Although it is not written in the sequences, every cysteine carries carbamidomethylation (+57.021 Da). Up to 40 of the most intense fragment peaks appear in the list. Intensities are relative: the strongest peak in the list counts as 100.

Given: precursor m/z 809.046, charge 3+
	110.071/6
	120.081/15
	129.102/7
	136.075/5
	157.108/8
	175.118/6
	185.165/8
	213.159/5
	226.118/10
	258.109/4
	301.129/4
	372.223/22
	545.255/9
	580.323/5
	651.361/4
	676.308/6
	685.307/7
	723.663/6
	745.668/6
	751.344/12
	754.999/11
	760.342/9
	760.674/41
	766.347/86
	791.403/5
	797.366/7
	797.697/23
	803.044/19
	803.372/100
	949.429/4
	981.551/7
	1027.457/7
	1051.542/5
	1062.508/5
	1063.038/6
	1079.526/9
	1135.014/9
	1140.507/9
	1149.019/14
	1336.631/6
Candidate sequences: no peptide assigned
Measured neutral mass: 2424.116 Da

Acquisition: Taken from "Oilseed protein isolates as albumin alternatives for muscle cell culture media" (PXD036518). The sample: organism: Glycine max; material: soybean protein isolate; extract: alkaline extraction, acid precipitation, soluble at pH 7.2, ultrafiltration 3 kDa. The digest was prepared with trypsin. Fragment spectra were generated by HCD and measured on Orbitrap Exploris 480.